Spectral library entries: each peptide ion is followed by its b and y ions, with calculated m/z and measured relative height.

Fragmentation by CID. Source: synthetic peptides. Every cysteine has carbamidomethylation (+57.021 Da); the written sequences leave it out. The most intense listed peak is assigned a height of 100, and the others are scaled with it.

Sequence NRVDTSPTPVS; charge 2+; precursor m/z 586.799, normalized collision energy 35
• 205.118 — 1 y2;
• 271.151 — 4 b2;
• 302.171 — 40 y3;
• 370.220 — 3 b3;
• 385.693 — 1 b7++;
• 403.219 — 3 y4;
• 436.217 — 2 b8++;
• 485.247 — 20 b4;
• 500.271 — 24 y5;
• 534.278 — 100 b10++;
• 673.326 — 26 b6;
• 688.351 — 2 y7;
• 803.378 — 2 y8;
• 871.427 — 75 b8;
• 902.447 — 4 y9

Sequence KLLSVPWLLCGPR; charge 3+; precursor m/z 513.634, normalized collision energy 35
• 175.119 — 4 y1;
• 245.116 — 9 y4++;
• 271.189 — 2 b5++;
• 272.172 — 8 y2;
• 301.658 — 42 y5++;
• 329.193 — 57 y3;
• 355.270 — 4 b3;
• 358.200 — 22 y6++;
• 412.755 — 27 b7++;
• 442.302 — 14 b4;
• 451.239 — 6 y7++;
• 469.297 — 57 b8++;
• 489.224 — 100 y4;
• 499.766 — 53 y8++;
• 525.839 — 49 b9++;
• 541.371 — 30 b5;
• 549.300 — 7 y9++;
• 592.816 — 5 y10++;
• 602.308 — 74 y5;
• 605.854 — 53 b10++;
• 634.365 — 6 b11++;
• 638.424 — 23 b6;
• 649.358 — 7 y11++;
• 682.892 — 3 b12++;
• 705.900 — 6 y12++;
• 715.392 — 17 y6;
• 824.503 — 22 b7;
• 901.471 — 2 y7;
• 937.587 — 27 b8;
• 1050.671 — 5 b9

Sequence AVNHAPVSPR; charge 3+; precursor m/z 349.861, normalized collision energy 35
• 136.589 — 1 y2++;
• 171.113 — 8 b2;
• 175.119 — 2 y1;
• 180.106 — 2 y3++;
• 247.130 — 3 b5++;
• 272.172 — 14 y2;
• 278.166 — 12 y5++;
• 285.156 — 1 b3;
• 295.656 — 9 b6++;
• 313.685 — 2 y6++;
• 359.204 — 24 y3;
• 382.214 — 2 y7++;
• 388.706 — 6 b8++;
• 422.215 — 3 b4;
• 437.233 — 2 b9++;
• 439.236 — 100 y8++;
• 458.272 — 6 y4;
• 488.770 — 8 y9++;
• 493.252 — 6 b5;
• 555.325 — 5 y5;
• 590.305 — 7 b6;
• 626.362 — 1 y6

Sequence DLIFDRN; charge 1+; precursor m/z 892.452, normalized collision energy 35
• 289.162 — 9 y2;
• 342.202 — 2 b3;
• 551.257 — 1 y4;
• 664.341 — 2 y5;
• 760.399 — 36 b6;
• 777.425 — 100 y6

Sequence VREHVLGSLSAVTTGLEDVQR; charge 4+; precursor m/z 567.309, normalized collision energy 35
• 175.119 — 7 y1;
• 303.178 — 14 y2;
• 367.719 — 7 b6++;
• 380.203 — 7 y6++;
• 402.246 — 10 y3;
• 408.714 — 10 y7++;
• 416.907 — 10 b12+++;
• 439.746 — 7 b8++;
• 450.589 — 28 b13+++;
• 459.238 — 24 y8++;
• 484.272 — 7 b14+++;
• 496.288 — 10 b9++;
• 503.279 — 31 b15+++;
• 509.762 — 28 y9++;
• 517.273 — 38 y4;
• 522.278 — 7 b4;
• 539.804 — 21 b10++;
• 540.974 — 93 b16+++;
• 575.322 — 17 b11++;
• 583.988 — 28 b17+++;
• 622.330 — 17 b18+++;
• 624.857 — 59 b12++;
• 628.006 — 7 y18+++;
• 646.315 — 69 y5;
• 655.353 — 52 b19+++;
• 671.020 — 3 y19+++;
• 675.380 — 38 b13++;
• 694.873 — 7 y13++;
• 698.039 — 17 b20+++;
• 725.904 — 21 b14++;
• 734.431 — 7 b6;
• 754.415 — 100 b15++;
• 759.400 — 28 y6;
• 810.957 — 24 b16++;
• 816.421 — 34 y7;
• 872.976 — 3 y17++;
• 875.478 — 7 b17++;
• 917.469 — 10 y8;
• 932.992 — 24 b18++

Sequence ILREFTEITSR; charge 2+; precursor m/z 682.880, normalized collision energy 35
• 227.175 — 5 b2;
• 262.151 — 5 y2;
• 303.166 — 1 y5++;
• 363.199 — 9 y3;
• 383.277 — 16 b3;
• 427.224 — 3 y7++;
• 476.283 — 78 y4;
• 501.785 — 1 b8++;
• 512.319 — 12 b4;
• 552.308 — 12 b9++;
• 569.796 — 19 y9++;
• 605.325 — 15 y5;
• 626.338 — 15 y10++;
• 659.388 — 11 b5;
• 706.373 — 24 y6;
• 760.435 — 9 b6;
• 853.441 — 43 y7;
• 889.478 — 100 b7;
• 982.484 — 69 y8;
• 1002.562 — 41 b8;
• 1103.609 — 18 b9;
• 1190.642 — 22 b10

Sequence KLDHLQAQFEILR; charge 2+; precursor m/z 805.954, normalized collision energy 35
• 288.203 — 5 y2;
• 357.213 — 16 b3;
• 401.287 — 12 y3;
• 494.272 — 15 b4;
• 530.330 — 9 y4;
• 559.322 — 1 y9++;
• 605.814 — 4 b10++;
• 607.356 — 30 b5;
• 627.851 — 46 y10++;
• 662.356 — 8 b11++;
• 677.398 — 19 y5;
• 685.365 — 36 y11++;
• 718.898 — 8 b12++;
• 735.415 — 14 b6;
• 741.907 — 41 y12++;
• 876.494 — 59 y7;
• 934.510 — 8 b8;
• 1004.552 — 100 y8;
• 1081.579 — 7 b9;
• 1117.636 — 60 y9;
• 1210.621 — 11 b10;
• 1254.695 — 62 y10;
• 1323.706 — 6 b11;
• 1369.722 — 7 y11;
• 1436.790 — 11 b12;
• 1482.806 — 2 y12

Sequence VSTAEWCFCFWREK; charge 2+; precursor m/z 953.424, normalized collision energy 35
• 276.155 — 1 y2;
• 359.193 — 3 b4;
• 432.257 — 25 y3;
• 488.235 — 7 b5;
• 536.755 — 1 y7++;
• 616.771 — 4 y8++;
• 618.336 — 37 y4;
• 674.314 — 8 b6;
• 709.810 — 51 y9++;
• 765.404 — 54 y5;
• 774.332 — 30 y10++;
• 809.850 — 45 y11++;
• 815.850 — 5 b12++;
• 834.345 — 10 b7;
• 860.374 — 95 y12++;
• 880.371 — 9 b13++;
• 903.890 — 37 y13++;
• 925.435 — 64 y6;
• 981.413 — 6 b8;
• 1072.503 — 61 y7;
• 1141.444 — 5 b9;
• 1232.534 — 100 y8;
• 1288.513 — 6 b10;
• 1418.613 — 78 y9;
• 1474.592 — 4 b11;
• 1547.656 — 21 y10;
• 1618.693 — 6 y11;
• 1630.693 — 11 b12;
• 1719.741 — 2 y12;
• 1759.736 — 12 b13

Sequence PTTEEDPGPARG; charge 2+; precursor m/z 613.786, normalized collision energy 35
• 199.108 — 1 b2;
• 400.230 — 2 y4;
• 429.198 — 3 b4;
• 457.252 — 4 y5;
• 554.305 — 100 y6;
• 558.241 — 5 b5;
• 576.270 — 4 b11++;
• 669.331 — 6 y7;
• 673.268 — 54 b6;
• 798.374 — 6 y8;
• 827.342 — 2 b8;
• 927.417 — 4 y9;
• 1028.464 — 12 y10;
• 1129.512 — 3 y11

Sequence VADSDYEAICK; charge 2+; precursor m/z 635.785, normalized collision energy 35
• 286.140 — 12 b3;
• 307.143 — 38 y2;
• 373.172 — 7 b4;
• 420.228 — 18 y3;
• 488.199 — 20 b5;
• 491.265 — 32 y4;
• 550.732 — 14 y9++;
• 586.250 — 10 y10++;
• 620.307 — 31 y5;
• 651.262 — 8 b6;
• 780.305 — 15 b7;
• 783.371 — 46 y6;
• 851.342 — 14 b8;
• 898.398 — 29 y7;
• 964.426 — 26 b9;
• 985.430 — 34 y8;
• 1100.456 — 100 y9;
• 1124.456 — 11 b10;
• 1171.494 — 14 y10

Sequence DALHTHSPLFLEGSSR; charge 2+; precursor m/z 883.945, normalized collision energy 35
• 406.204 — 8 y4;
• 437.214 — 17 b4;
• 538.262 — 17 b5;
• 648.331 — 8 y6;
• 675.321 — 8 b6;
• 734.371 — 25 y13++;
• 753.373 — 8 b14++;
• 762.353 — 25 b7;
• 795.400 — 17 y7;
• 826.431 — 100 y15++;
• 859.406 — 8 b8;
• 1005.536 — 58 y9;
• 1092.568 — 67 y10;
• 1229.627 — 58 y11;
• 1330.675 — 33 y12;
• 1361.685 — 8 b12

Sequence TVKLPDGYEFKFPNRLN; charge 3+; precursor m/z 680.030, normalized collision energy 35
• 329.218 — 2 b3;
• 380.709 — 2 y6++;
• 442.302 — 14 b4;
• 444.756 — 2 y7++;
• 516.289 — 1 y4;
• 518.290 — 5 y8++;
• 613.342 — 79 y5;
• 639.840 — 2 b11++;
• 654.382 — 5 b6;
• 692.854 — 19 y11++;
• 713.374 — 6 b12++;
• 750.367 — 2 y12++;
• 760.410 — 18 y6;
• 761.901 — 5 b13++;
• 798.894 — 100 y13++;
• 855.436 — 27 y14++;
• 888.505 — 4 y7;
• 896.973 — 3 b15++;
• 919.483 — 48 y15++;
• 953.515 — 3 b16++;
• 1003.509 — 4 b9;
• 1035.573 — 2 y8;
• 1150.578 — 2 b10;
• 1278.673 — 1 b11